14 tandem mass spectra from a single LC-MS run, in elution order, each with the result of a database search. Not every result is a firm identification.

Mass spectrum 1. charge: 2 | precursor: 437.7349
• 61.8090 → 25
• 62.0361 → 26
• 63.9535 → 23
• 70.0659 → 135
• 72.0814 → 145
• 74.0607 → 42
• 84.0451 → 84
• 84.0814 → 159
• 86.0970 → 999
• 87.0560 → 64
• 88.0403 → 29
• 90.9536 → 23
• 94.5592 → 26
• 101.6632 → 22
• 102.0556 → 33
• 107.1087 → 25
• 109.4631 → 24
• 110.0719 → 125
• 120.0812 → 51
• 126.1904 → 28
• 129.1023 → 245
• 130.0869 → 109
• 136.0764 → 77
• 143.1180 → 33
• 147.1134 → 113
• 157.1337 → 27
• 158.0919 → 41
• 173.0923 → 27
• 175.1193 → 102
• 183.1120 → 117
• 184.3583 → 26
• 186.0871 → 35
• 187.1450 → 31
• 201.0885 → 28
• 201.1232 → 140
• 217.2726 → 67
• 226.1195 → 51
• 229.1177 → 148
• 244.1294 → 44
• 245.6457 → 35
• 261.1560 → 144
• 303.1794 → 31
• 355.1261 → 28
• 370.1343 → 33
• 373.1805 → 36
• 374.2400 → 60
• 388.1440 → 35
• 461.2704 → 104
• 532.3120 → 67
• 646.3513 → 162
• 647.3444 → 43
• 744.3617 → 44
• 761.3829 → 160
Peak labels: [(84.0814, "imm K-NH3"), (86.0970, "imm L/I"), (87.0560, "imm N"), (88.0403, "imm D"), (129.1023, "y1-H2O"), (130.0869, "y1-NH3"), (147.1134, "y1"), (158.0919, "int NA-CO"), (186.0871, "int NA"), (201.1232, "a2"), (229.1177, "b2"), (244.1294, "y2-NH3"), (261.1560, "y2"), (374.2400, "y3"), (388.1440, "int DNAS"), (461.2704, "y4"), (532.3120, "y5"), (646.3513, "y6"), (744.3617, "y7-NH3"), (761.3829, "y7")]
Best candidate: LDNASLNK - 0.99
Matched intensity: 64%

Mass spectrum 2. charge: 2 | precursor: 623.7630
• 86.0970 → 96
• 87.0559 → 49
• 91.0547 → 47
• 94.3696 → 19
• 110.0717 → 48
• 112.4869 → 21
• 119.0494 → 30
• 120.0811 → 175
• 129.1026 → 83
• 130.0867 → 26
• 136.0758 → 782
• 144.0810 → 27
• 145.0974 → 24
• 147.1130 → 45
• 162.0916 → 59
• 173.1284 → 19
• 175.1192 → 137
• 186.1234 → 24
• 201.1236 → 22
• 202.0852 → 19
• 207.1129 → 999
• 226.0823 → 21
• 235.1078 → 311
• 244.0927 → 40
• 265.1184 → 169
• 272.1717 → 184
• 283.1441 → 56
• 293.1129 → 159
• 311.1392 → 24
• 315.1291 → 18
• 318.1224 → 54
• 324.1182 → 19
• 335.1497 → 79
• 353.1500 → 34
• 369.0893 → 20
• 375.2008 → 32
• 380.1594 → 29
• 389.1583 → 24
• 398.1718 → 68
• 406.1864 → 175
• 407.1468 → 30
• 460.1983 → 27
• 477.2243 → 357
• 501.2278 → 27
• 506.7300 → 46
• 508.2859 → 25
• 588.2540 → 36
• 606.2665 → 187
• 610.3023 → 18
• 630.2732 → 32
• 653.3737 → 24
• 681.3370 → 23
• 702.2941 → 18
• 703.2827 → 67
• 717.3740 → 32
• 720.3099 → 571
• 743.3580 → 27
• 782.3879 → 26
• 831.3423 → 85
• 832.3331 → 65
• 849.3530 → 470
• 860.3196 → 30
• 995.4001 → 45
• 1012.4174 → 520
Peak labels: [(87.0559, "imm N"), (120.0811, "imm F"), (136.0758, "imm Y"), (175.1192, "y1"), (207.1129, "a2"), (226.0823, "int EN-H2O"), (235.1078, "b2"), (244.0927, "int EN"), (265.1184, "int YE-CO"), (283.1441, "int FY-CO"), (293.1129, "int YE"), (311.1392, "int FY"), (315.1291, "int NEA"), (318.1224, "y2-NH3"), (335.1497, "y2"), (380.1594, "b3-H2O"), (389.1583, "y3-NH3"), (398.1718, "b3"), (406.1864, "y3"), (460.1983, "y4-NH3"), (477.2243, "y4"), (588.2540, "y5-H2O"), (606.2665, "y5"), (702.2941, "y6-H2O"), (703.2827, "y6-NH3"), (720.3099, "y6"), (831.3423, "y7-H2O"), (832.3331, "y7-NH3"), (849.3530, "y7"), (1012.4174, "y8")]
Best candidate: SFYENEAAC(cam)R - 0.99
Matched intensity: 82%

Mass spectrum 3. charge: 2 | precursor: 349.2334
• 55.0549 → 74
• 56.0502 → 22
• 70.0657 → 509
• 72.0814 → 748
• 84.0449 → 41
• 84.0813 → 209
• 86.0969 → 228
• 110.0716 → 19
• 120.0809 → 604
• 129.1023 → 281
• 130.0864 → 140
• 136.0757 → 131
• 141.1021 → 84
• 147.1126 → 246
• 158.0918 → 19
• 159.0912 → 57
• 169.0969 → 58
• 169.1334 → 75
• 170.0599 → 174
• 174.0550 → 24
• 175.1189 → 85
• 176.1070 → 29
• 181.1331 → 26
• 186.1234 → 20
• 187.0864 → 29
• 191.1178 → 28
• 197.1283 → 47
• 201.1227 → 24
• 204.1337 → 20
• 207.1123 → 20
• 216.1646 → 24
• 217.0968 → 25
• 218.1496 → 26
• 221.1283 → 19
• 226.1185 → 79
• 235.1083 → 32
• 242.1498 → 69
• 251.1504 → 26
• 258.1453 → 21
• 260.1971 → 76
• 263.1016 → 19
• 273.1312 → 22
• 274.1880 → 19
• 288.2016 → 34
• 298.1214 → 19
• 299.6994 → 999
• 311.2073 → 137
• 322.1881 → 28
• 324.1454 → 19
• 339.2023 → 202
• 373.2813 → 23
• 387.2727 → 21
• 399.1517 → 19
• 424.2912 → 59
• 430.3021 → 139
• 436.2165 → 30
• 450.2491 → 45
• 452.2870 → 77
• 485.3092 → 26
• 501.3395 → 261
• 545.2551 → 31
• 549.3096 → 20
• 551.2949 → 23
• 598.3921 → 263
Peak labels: [(70.0657, "imm P"), (72.0814, "imm V"), (84.0813, "imm K-NH3"), (86.0969, "imm L/I"), (129.1023, "y1-H2O"), (130.0864, "y1-NH3"), (141.1021, "int PA-CO"), (147.1126, "y1"), (169.0969, "int PA"), (169.1334, "a2"), (197.1283, "b2"), (226.1185, "int PAG"), (242.1498, "int AGL"), (260.1971, "y2"), (299.6994, "y6(2+)"), (339.2023, "int PAGL"), (373.2813, "y3"), (430.3021, "y4"), (452.2870, "int PAGLL"), (501.3395, "y5"), (598.3921, "y6")]
Best candidate: VPAGLLK - 0.99
Matched intensity: 69%

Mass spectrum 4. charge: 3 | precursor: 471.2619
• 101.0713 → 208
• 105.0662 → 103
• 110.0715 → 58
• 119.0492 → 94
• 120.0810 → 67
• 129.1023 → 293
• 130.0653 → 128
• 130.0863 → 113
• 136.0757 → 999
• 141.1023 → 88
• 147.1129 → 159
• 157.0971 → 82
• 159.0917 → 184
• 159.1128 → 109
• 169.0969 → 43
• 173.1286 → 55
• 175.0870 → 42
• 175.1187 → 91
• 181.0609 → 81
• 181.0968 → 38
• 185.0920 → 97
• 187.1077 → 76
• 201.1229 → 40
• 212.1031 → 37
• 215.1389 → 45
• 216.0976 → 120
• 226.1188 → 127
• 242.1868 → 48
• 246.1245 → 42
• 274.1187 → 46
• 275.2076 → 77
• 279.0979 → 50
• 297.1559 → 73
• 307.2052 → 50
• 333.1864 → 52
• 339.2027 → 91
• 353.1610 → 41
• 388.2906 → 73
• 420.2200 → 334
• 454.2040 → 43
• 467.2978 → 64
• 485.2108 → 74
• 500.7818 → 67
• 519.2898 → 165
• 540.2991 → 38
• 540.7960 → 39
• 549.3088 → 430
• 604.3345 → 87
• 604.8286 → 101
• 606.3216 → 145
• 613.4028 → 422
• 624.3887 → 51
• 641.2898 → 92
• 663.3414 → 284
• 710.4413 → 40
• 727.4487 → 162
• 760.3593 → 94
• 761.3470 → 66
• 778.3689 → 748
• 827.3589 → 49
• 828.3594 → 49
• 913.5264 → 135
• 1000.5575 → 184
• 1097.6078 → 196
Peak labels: [(101.0713, "imm Q"), (129.1023, "y1-H2O"), (130.0863, "y1-NH3"), (147.1129, "y1"), (159.0917, "imm W"), (159.1128, "a2"), (169.0969, "b2-H2O"), (187.1077, "b2"), (275.2076, "y2"), (297.1559, "b3-H2O"), (307.2052, "y5(2+)"), (339.2027, "int PQL"), (388.2906, "y3"), (467.2978, "int PQLK"), (485.2108, "int PSWN"), (500.7818, "y8(2+)"), (540.2991, "y9-H2O(2+)"), (540.7960, "y9-NH3(2+)"), (549.3088, "y9(2+)"), (604.3345, "y10-H2O(2+)"), (604.8286, "y10-NH3(2+)"), (613.4028, "y5"), (727.4487, "y6"), (913.5264, "y7"), (1000.5575, "y8"), (1097.6078, "y9")]
Best candidate: VSQPSWNPQLKK - 0.99
Matched intensity: 42%

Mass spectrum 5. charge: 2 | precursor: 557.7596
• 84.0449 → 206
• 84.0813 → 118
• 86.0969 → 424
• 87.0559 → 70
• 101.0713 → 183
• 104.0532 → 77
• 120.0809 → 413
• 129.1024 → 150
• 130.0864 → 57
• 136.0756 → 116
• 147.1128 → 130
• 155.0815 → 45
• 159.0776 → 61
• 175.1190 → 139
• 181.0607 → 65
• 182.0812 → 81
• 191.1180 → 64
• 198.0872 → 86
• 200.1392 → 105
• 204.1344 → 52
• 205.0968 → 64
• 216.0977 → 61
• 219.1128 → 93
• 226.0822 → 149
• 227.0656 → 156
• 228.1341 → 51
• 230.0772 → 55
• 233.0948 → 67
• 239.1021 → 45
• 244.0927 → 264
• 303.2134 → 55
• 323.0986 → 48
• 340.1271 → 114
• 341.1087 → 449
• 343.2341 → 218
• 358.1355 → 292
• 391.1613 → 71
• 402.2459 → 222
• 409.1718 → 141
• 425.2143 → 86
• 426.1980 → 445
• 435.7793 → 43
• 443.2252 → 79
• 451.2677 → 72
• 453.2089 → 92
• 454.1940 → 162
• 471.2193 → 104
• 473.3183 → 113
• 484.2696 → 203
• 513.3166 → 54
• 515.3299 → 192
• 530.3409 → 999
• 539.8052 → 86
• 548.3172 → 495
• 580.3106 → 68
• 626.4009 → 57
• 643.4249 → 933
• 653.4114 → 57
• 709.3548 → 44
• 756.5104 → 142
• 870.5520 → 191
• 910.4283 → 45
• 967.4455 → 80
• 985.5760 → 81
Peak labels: [(84.0449, "imm E-H2O"), (86.0969, "imm L/I"), (87.0559, "imm N"), (120.0809, "imm F"), (136.0756, "imm Y"), (175.1190, "y1"), (205.0968, "b2"), (451.2677, "y3"), (580.3106, "y4"), (709.3548, "y5"), (910.4283, "y7"), (967.4455, "y8")]
Best candidate: FGSNEEYIR - 0.90
Matched intensity: 17%
Likely interfering peptide: QDNILGGIRK, 2+, precursor 557.32. Ions: y1 147.1128, b2 244.0927, y2 303.2134, b3 358.1355, b4 471.2193, y4 473.3183, y5 530.3409, y6 643.4249, y7 756.5104, y8 870.5520, y9 985.5760

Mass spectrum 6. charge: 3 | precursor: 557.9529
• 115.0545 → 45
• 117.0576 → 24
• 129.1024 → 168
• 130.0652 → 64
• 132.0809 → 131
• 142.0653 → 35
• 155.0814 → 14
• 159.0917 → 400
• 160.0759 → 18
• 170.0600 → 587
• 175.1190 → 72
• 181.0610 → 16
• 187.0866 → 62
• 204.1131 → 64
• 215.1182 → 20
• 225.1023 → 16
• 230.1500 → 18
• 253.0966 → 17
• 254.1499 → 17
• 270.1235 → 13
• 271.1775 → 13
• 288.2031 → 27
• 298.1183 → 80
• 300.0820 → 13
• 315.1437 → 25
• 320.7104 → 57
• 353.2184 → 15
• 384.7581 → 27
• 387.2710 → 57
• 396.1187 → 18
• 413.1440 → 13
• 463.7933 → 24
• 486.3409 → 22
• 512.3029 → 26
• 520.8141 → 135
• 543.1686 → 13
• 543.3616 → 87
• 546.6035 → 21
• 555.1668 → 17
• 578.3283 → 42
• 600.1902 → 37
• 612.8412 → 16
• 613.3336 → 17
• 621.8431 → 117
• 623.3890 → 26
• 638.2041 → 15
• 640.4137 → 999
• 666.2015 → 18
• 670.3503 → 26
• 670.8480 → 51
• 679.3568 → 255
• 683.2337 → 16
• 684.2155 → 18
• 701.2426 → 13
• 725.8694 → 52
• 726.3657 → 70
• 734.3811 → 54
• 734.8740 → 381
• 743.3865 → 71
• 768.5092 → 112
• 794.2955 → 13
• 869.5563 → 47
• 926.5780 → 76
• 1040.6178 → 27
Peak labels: [(155.0814, "int PG"), (159.0917, "imm W"), (175.1190, "y1"), (230.1500, "int TK"), (254.1499, "int PGV"), (271.1775, "y2-NH3"), (288.2031, "y2"), (298.1183, "b2-NH3"), (315.1437, "b2"), (320.7104, "y6(2+)"), (353.2184, "int PGVV"), (384.7581, "y7(2+)"), (387.2710, "y3"), (413.1440, "b3-NH3"), (463.7933, "y9(2+)"), (486.3409, "y4"), (512.3029, "y10-NH3(2+)"), (520.8141, "y10(2+)"), (543.3616, "y5"), (578.3283, "y11(2+)"), (612.8412, "y12-H2O(2+)"), (613.3336, "y12-NH3(2+)"), (621.8431, "y12(2+)"), (623.3890, "y6-NH3"), (640.4137, "y6"), (670.3503, "y13-H2O(2+)"), (670.8480, "y13-NH3(2+)"), (679.3568, "y13(2+)"), (734.3811, "y14-H2O(2+)"), (734.8740, "y14-NH3(2+)"), (743.3865, "y14(2+)"), (768.5092, "y7"), (869.5563, "y8"), (926.5780, "y9"), (1040.6178, "y10")]
Best candidate: WQDSDNGTKPGVVLR - 0.99
Matched intensity: 68%

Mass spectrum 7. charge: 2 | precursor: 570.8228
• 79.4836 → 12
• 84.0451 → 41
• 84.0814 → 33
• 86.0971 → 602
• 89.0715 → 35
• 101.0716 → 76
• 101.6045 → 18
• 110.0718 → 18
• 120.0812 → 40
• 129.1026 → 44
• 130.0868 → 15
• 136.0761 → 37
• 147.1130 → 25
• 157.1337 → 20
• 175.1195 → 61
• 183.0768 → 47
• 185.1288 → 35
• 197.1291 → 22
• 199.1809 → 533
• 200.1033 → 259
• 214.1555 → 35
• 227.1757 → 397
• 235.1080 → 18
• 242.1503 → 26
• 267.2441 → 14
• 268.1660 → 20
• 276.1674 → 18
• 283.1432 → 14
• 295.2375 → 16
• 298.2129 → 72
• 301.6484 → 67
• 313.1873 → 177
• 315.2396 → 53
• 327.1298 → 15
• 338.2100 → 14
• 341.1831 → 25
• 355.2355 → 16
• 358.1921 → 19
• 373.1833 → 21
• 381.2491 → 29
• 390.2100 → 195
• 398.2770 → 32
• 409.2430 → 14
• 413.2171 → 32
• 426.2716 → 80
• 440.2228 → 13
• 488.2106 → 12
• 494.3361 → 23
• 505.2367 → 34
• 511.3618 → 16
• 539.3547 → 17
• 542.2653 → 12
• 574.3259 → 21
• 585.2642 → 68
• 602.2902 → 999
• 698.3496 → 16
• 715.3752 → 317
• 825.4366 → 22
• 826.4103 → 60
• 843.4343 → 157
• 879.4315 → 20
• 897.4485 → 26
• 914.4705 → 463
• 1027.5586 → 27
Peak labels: [(84.0451, "imm Q-NH3"), (86.0971, "imm L/I"), (101.0716, "imm Q"), (157.1337, "int LA-CO"), (175.1195, "y1"), (185.1288, "int LA"), (199.1809, "a2"), (200.1033, "int AQ"), (214.1555, "int QL-CO"), (227.1757, "b2"), (242.1503, "int QL"), (276.1674, "y2"), (298.2129, "b3"), (301.6484, "y5(2+)"), (313.1873, "int LAQ"), (327.1298, "int PDN"), (358.1921, "y6(2+)"), (373.1833, "y3-NH3"), (390.2100, "y3"), (398.2770, "a4"), (409.2430, "b4-NH3"), (413.2171, "y7-H2O(2+)"), (426.2716, "b4"), (488.2106, "y4-NH3"), (505.2367, "y4"), (511.3618, "a5"), (539.3547, "b5"), (585.2642, "y5-NH3"), (602.2902, "y5"), (698.3496, "y6-NH3"), (715.3752, "y6"), (826.4103, "y7-NH3"), (843.4343, "y7"), (897.4485, "y8-NH3"), (914.4705, "y8"), (1027.5586, "y9")]
Best candidate: LLAQLPDNTR - 0.99
Matched intensity: 88%

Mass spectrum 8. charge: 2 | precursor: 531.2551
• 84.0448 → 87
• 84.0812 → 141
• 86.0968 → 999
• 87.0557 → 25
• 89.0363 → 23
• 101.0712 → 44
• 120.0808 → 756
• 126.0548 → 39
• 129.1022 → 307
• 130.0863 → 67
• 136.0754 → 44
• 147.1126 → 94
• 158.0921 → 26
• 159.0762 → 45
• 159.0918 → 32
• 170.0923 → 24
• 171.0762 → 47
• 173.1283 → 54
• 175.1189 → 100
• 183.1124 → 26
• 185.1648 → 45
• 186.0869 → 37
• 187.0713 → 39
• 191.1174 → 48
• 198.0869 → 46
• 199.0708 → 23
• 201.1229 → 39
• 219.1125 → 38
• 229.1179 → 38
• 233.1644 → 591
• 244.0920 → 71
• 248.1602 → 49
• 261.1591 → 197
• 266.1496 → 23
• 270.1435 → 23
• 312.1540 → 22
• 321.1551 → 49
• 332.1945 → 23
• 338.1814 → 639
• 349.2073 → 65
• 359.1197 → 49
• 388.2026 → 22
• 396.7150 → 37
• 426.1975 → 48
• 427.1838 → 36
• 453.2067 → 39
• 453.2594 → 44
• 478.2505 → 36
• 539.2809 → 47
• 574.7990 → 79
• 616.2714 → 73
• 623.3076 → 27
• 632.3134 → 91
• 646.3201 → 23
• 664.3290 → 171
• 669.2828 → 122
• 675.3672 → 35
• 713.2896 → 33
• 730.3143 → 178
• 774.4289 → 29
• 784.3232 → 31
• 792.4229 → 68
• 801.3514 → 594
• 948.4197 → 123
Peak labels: [(86.0968, "imm L/I"), (87.0557, "imm N"), (120.0808, "imm F"), (136.0754, "imm Y"), (158.0921, "y1-NH3"), (175.1189, "y1"), (186.0869, "int AN"), (191.1174, "int FA-CO"), (219.1125, "int FA"), (233.1644, "a2"), (261.1591, "b2"), (321.1551, "y2-NH3"), (332.1945, "b3"), (338.1814, "y2"), (453.2067, "y3"), (616.2714, "y4"), (713.2896, "y5-NH3"), (730.3143, "y5"), (784.3232, "y6-NH3"), (801.3514, "y6"), (948.4197, "y7")]
Best candidate: LFANYDYR - 0.99
Matched intensity: 65%

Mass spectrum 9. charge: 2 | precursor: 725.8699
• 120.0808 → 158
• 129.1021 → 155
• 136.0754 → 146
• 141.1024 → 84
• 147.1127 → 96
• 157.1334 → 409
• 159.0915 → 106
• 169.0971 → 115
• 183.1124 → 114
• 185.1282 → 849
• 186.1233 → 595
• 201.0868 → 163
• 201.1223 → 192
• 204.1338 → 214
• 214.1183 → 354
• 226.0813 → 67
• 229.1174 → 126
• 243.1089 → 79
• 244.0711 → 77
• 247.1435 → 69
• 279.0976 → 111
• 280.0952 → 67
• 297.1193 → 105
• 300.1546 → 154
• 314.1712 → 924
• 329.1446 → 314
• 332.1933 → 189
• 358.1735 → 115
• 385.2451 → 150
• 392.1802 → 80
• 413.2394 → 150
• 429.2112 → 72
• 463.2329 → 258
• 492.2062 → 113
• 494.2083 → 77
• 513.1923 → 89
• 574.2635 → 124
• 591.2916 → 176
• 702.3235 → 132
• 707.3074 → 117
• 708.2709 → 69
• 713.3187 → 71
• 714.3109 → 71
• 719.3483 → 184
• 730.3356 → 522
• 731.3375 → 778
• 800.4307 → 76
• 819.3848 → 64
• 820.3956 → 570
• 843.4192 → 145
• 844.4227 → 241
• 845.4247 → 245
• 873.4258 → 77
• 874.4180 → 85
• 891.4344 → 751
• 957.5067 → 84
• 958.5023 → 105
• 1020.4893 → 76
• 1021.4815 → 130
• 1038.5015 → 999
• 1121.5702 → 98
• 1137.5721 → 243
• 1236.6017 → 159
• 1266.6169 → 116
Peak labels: [(120.0808, "imm F"), (129.1021, "y1-H2O"), (147.1127, "y1"), (157.1334, "a2"), (185.1282, "b2"), (186.1233, "y2-H2O"), (201.0868, "int AE"), (201.1223, "int EV-CO"), (204.1338, "y2"), (229.1174, "int EV"), (247.1435, "int VF"), (300.1546, "int AEV"), (314.1712, "b3"), (332.1933, "y3"), (358.1735, "int TQQ"), (385.2451, "a4"), (413.2394, "b4"), (429.2112, "int ATQQ"), (463.2329, "y4"), (574.2635, "y5-NH3"), (591.2916, "y5"), (702.3235, "y6-NH3"), (719.3483, "y6"), (820.3956, "y7"), (843.4192, "b8-NH3"), (873.4258, "y8-H2O"), (891.4344, "y8"), (1020.4893, "y9-H2O"), (1021.4815, "y9-NH3"), (1038.5015, "y9"), (1137.5721, "y10"), (1266.6169, "y11")]
Best candidate: LAEVFATQQMQGK - 0.99
Matched intensity: 64%

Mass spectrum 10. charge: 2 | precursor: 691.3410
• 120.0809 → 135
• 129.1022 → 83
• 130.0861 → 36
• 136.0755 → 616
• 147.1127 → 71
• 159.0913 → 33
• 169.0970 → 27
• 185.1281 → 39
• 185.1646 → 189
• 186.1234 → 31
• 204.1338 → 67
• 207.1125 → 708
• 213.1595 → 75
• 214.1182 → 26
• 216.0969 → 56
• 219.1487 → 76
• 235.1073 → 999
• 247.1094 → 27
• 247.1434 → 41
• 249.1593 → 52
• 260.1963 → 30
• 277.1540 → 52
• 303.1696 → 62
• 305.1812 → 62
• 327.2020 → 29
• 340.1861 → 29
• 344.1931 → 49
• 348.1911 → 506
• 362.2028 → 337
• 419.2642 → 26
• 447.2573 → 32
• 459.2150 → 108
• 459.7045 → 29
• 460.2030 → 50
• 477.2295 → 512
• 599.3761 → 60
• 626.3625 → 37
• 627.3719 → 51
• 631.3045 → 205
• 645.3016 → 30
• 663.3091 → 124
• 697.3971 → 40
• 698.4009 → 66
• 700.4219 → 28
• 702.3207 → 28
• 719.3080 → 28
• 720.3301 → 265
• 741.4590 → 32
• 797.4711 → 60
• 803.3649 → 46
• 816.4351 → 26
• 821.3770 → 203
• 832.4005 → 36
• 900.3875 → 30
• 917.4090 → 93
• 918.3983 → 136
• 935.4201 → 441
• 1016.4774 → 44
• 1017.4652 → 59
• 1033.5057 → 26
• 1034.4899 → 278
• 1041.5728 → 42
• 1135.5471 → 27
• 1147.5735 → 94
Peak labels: [(120.0809, "imm F"), (129.1022, "y1-H2O"), (130.0861, "y1-NH3"), (147.1127, "y1"), (185.1281, "b2"), (719.3080, "y6"), (832.4005, "y7")]
Best candidate: IAFAM(ox)IEDAEQK - 0.50

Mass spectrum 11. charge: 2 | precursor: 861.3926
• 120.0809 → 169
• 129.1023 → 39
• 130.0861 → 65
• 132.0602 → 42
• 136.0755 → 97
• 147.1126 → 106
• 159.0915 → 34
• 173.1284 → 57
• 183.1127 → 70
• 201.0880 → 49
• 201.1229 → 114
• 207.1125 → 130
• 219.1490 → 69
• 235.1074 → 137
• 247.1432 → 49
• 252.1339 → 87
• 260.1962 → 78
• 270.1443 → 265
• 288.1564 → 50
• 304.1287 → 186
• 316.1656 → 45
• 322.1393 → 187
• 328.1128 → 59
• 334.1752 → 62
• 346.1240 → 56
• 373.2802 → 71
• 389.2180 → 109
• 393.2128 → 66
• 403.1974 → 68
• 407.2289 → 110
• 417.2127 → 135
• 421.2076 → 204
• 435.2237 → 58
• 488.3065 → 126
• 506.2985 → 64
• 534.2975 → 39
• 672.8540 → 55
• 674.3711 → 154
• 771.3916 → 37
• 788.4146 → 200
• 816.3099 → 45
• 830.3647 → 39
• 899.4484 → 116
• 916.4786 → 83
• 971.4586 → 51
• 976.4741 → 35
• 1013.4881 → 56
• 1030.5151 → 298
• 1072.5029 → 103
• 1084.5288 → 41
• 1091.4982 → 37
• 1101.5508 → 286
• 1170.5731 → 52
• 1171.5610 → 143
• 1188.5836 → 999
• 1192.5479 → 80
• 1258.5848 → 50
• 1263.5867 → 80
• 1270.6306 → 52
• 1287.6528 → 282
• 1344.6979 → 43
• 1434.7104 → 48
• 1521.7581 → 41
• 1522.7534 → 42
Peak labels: [(129.1023, "y1-H2O"), (130.0861, "y1-NH3"), (147.1126, "y1"), (260.1962, "y2"), (328.1128, "b3-H2O"), (346.1240, "b3"), (373.2802, "y3"), (488.3065, "y4"), (976.4741, "y8"), (1091.4982, "y9"), (1192.5479, "y10"), (1263.5867, "y11")]
Best candidate: ESELATDNQMDDLIK - 0.90
Matched intensity: 12%

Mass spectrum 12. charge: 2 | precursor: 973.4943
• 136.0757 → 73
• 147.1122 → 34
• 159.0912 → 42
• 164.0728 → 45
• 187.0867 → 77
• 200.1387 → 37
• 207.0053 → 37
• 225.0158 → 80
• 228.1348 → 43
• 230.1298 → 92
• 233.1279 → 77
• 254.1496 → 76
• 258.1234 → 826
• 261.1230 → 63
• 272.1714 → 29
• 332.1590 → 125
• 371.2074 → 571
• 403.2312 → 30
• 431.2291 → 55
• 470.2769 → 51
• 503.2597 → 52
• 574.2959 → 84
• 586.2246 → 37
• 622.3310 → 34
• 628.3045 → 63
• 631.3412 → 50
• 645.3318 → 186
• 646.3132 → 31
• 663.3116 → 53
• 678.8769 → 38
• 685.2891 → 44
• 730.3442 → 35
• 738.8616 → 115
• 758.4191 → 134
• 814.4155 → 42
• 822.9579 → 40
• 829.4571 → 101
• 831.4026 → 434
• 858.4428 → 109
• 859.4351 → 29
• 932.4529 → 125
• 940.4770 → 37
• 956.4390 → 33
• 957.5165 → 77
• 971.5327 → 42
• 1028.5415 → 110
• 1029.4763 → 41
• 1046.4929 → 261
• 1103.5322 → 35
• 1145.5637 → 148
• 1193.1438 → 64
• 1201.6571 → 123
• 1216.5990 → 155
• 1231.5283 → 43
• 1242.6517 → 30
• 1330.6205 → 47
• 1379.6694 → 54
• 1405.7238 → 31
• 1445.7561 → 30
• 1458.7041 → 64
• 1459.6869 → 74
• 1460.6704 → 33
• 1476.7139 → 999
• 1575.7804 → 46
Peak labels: [(136.0757, "imm Y"), (147.1122, "y1"), (159.0912, "imm W"), (230.1298, "a2"), (233.1279, "int PY-CO"), (258.1234, "b2"), (261.1230, "int PY"), (332.1590, "int PYA"), (371.2074, "b3"), (431.2291, "int VPYA"), (470.2769, "b4"), (586.2246, "int PAC(cam)QE"), (663.3116, "y5"), (730.3442, "y13-NH3(2+)"), (738.8616, "y13(2+)"), (831.4026, "y7"), (932.4529, "y8"), (1046.4929, "y9"), (1145.5637, "y10"), (1216.5990, "y11"), (1379.6694, "y12"), (1458.7041, "y13-H2O"), (1459.6869, "y13-NH3"), (1476.7139, "y13"), (1575.7804, "y14")]
Best candidate: AWLVPYAVNTPAC(cam)QEVK - 0.99
Matched intensity: 67%

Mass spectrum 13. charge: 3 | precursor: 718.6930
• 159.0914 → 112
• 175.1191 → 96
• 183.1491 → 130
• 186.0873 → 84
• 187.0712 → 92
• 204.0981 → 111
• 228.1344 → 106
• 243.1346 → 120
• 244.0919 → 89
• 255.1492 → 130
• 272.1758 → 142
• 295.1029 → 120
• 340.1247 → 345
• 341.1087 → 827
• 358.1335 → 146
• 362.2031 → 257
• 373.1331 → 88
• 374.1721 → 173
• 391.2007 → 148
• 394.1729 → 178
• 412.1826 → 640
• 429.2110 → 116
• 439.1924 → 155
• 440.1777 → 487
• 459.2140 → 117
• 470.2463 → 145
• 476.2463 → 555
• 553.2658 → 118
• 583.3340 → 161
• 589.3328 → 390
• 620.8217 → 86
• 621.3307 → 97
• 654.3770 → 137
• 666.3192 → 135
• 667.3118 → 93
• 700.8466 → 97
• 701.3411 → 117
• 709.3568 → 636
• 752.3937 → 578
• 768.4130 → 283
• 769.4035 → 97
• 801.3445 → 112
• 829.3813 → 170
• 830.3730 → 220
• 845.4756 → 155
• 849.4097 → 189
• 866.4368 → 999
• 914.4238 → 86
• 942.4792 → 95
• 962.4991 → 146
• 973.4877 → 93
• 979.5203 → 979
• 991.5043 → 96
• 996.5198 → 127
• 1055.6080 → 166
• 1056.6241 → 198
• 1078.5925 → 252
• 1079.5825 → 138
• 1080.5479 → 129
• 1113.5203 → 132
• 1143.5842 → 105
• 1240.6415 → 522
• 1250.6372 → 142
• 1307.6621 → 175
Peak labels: [(159.0914, "imm W"), (175.1191, "y1"), (272.1758, "a2"), (429.2110, "b3"), (470.2463, "y4"), (583.3340, "y5"), (620.8217, "y11(2+)"), (654.3770, "y6"), (768.4130, "y7"), (801.3445, "b6"), (914.4238, "b7"), (996.5198, "y9"), (1143.5842, "y10"), (1240.6415, "y11")]
Best candidate: WLEDQEIPFEVNALSAHR - 0.99
Matched intensity: 16%

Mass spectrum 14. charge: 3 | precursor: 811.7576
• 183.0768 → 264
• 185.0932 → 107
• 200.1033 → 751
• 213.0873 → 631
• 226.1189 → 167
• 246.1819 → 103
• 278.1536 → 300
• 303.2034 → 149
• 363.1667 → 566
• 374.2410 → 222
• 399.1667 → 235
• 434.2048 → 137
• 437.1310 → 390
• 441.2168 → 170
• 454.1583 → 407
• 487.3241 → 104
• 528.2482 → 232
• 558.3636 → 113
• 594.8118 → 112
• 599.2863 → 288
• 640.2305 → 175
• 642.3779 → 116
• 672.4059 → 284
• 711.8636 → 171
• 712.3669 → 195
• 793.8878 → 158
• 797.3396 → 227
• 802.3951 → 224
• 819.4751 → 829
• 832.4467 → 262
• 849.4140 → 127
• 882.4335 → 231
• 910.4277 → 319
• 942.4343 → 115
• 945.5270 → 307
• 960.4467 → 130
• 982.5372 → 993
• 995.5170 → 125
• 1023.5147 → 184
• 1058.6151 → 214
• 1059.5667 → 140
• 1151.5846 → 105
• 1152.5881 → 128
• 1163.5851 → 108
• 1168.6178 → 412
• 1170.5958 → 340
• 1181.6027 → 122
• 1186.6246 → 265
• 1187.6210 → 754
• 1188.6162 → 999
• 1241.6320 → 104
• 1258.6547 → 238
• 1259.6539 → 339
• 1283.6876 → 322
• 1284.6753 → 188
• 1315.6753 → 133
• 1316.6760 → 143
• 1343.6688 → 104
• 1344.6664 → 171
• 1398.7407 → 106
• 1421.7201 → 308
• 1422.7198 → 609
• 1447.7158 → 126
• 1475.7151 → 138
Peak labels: [(246.1819, "y2"), (832.4467, "y7"), (945.5270, "y8"), (1058.6151, "y9"), (1059.5667, "y19(2+)"), (1398.7407, "y12")]
Best candidate: MLAGEIYSAVDPQLINELTEVK - 0.90
Matched intensity: 7%

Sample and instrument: The specimen is from Segatella baroniae B14. Prevotella bryantii B14 was grown anaerobically with or without monensin (ethanol vehicle control) and sampled over 72 h for label-free proteomics. The design compares monensin-treated and control cultures across time points, with triplicate cultures. Experimental condition: strain: B14; material: cells; medium: M2-B. Digestion was done with trypsin. Tandem mass spectra were obtained on Q Exactive HF by means of HCD fragmentation.